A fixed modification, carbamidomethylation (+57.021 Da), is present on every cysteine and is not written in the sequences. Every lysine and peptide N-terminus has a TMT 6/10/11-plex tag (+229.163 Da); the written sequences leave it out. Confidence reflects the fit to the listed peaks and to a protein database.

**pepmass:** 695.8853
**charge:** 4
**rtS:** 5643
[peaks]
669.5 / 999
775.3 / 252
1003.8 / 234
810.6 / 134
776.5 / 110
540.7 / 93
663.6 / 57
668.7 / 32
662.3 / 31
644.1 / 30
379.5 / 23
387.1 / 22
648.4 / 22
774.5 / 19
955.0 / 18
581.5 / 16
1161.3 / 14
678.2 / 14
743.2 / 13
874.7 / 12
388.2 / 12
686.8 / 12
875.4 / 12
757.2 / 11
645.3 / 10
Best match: VVFSIPCEPNLDALIQNQHK
Reliability: high
Chemical formula: C119[13C]8H204N30[15N]2O35S; Backbone bonds with an ion: 4 of 19; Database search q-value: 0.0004; Organism: Mus musculus; Precursor neutral mass: 2779.512 Da; Stretches of unproven order: V1-S4, P6-E8, P9-L11, D12-K20
Assignments:
540.7,y_12+++
644.1,b_4-H2O
645.3,b_4-H2O M+1
648.4,y_9++
662.3,b_4
669.5,y_15+++
775.3,b_5
776.5,b_5 M+1
810.6,y_12++
1003.8,y_15++

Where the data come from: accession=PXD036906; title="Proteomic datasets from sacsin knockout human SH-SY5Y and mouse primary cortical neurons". The biological material was derived from Mus musculus. The digest was prepared with trypsin. Ion dissociation was performed by CID. Fragment m/z values are accurate only to about 0.5.